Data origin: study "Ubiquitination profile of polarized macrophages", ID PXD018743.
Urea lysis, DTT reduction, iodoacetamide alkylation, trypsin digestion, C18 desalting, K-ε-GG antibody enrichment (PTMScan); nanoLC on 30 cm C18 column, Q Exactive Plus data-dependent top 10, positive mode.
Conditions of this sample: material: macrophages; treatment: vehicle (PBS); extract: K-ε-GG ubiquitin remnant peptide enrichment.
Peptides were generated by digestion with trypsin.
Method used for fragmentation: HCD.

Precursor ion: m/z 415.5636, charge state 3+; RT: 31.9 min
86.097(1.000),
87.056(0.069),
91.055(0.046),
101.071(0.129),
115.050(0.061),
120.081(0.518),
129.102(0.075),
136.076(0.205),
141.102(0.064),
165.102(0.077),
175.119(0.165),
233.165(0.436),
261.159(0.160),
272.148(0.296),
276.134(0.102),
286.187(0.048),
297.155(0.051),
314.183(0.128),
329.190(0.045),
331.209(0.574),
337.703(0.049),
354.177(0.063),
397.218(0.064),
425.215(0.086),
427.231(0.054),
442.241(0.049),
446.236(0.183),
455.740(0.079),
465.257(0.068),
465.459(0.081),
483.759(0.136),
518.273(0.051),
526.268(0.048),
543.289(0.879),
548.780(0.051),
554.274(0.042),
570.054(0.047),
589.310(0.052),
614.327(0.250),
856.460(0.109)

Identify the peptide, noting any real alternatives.
1) IFQK(gg)APDGVR: near certain

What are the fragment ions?
175.119 (y1 +R); 331.209 (y3 +GV); 446.236 (y4 +D); 543.289 (y5 +P); 272.148 (y5++); 614.327 (y6 +A); 856.460 (y7 +K(gg)); 261.159 (b2 +IF); 314.183 (y3-NH3); 526.268 (y5-NH3); 483.759 (y8-H2O++); 233.165 (a2); 276.134 (int. FQ); 442.241 (int. QK(gg)A); 518.273 (int. FQK(gg)); 589.310 (int. FQK(gg)A); 86.097 (immonium L/I); 101.071 (immonium Q); 120.081 (immonium F)

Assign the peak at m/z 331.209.
Peak m/z 331.209 -> y3: the last 3 residues (GVR), charge 1+.

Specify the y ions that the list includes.
y1, y3, y4, y5, y6 and y7.